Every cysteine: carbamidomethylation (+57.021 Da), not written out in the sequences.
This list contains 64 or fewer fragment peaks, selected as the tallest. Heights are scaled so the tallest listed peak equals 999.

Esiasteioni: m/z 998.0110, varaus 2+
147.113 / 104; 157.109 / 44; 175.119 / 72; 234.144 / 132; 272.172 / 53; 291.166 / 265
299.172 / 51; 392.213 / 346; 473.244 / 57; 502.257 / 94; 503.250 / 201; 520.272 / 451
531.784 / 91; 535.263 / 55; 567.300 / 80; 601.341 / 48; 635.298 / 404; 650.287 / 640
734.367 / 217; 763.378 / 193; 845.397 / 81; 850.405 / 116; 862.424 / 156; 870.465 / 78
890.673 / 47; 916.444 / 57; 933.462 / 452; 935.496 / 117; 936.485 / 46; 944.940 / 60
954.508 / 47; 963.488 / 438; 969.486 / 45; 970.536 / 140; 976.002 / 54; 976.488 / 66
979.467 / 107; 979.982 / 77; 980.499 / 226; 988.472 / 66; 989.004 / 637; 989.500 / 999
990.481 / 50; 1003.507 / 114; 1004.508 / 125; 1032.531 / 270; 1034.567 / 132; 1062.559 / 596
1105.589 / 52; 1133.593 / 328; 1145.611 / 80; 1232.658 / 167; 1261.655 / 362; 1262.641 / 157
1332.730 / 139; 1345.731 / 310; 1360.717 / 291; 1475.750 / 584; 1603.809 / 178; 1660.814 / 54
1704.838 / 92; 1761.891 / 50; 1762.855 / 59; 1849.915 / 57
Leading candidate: RQSYDISIVAQVDQTGSK (prob. 99%)
Mods: none | Elemental formula: C84H139N25O31 | Source protein: Histone-arginine methyltransferase CARM1 (Carm1, Q9WVG6) | Position in protein: 446-463 | Residues whose order the peaks leave open: R1-Y4
Ion assignments: {"y1": 147.113, "y2": 234.144, "y3": 291.166, "internal VAQ": 299.172, "y4": 392.213, "y5-H2O": 502.257, "y5-NH3": 503.250, "y5": 520.272, "b9²⁺": 531.784, "b4": 535.263, "b10²⁺": 567.300, "y6": 635.298, "b5": 650.287, "y7": 734.367, "b6": 763.378, "y8-NH3": 845.397, "b7": 850.405, "y8": 862.424, "y9-NH3": 916.444, "y9": 933.462, "a8": 935.496, "b8": 963.488, "prec-H2O²⁺": 989.004, "prec-NH3²⁺": 989.500, "y10": 1032.531, "a9": 1034.567, "b9": 1062.559, "b10": 1133.593, "y11": 1145.611, "y12": 1232.658, "b11": 1261.655, "a12": 1332.730, "y13": 1345.731, "b12": 1360.717, "b13": 1475.750, "b14": 1603.809, "b15": 1704.838, "b16": 1761.891}

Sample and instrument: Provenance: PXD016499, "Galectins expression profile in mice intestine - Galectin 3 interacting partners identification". The sample originates from Mus musculus. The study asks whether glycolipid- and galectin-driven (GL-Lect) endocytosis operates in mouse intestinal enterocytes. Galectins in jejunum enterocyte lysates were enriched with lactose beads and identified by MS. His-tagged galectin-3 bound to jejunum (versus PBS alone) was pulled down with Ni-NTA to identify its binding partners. Sample details: strain: C57BL/6; material: jejunum enterocytes. Protease used: trypsin. Frag. method: HCD.